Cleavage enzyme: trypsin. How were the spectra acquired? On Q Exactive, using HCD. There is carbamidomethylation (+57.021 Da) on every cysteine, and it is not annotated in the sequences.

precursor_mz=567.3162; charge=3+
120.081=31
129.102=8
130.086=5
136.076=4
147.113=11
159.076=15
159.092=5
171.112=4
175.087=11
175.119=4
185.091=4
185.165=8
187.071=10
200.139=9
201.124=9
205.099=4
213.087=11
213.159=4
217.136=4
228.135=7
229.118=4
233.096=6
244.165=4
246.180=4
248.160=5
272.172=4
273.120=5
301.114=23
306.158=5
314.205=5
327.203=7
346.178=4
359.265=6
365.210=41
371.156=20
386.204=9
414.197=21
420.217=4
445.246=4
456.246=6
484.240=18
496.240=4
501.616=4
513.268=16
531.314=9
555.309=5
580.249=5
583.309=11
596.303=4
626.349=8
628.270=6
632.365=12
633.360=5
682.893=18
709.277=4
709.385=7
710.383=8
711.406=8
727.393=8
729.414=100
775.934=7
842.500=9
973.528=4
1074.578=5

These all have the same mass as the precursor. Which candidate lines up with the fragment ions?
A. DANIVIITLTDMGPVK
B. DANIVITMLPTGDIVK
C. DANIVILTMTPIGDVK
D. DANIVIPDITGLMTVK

B: DANIVITMLPTGDIVK. A count of matched b and y ions gives 8 for A, 16 for B, 11 for C and 8 for D.

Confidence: very high, 99%
What each peak is:
| m/z | ion |
|---|---|
| 729.41 | y7 |
| 365.21 | y7²⁺ |
| 301.11 | b3 |
| 414.20 | b4 |
| 371.16 | PTGD internal |
| 484.24 | PTGDI internal |
| 513.27 | b5 |
| 159.08 | a2 |
| 632.37 | y6 |
| 147.11 | y1 |
| 583.31 | PTGDIV internal |
| 187.07 | b2 |
| 386.20 | a4 |
| 842.50 | y8 |
| 201.12 | DI-CO internal |
| 200.14 | NI-CO internal |
| 531.31 | y5 |
| 711.41 | y7-H2O |
| 129.10 | y1-H2O |
| 626.35 | b6 |
| 185.17 | IV-CO internal |
| 727.39 | b7 |
| 709.39 | b7-H2O |
| 228.14 | NI internal |
| 327.20 | NIV internal |
| 359.27 | y3 |
| 233.10 | TM internal |
| 130.09 | y1-NH3 |
| 1074.58 | y10 |
| 314.21 | VIT internal |
| 273.12 | a3 |
| 213.16 | IV internal |
| 496.24 | b5-NH3 |
| 205.10 | TM-CO internal |
| 445.25 | VITM internal |
| 246.18 | y2 |
| 973.53 | y9 |
| 346.18 | ITM internal |
| 229.12 | DI internal |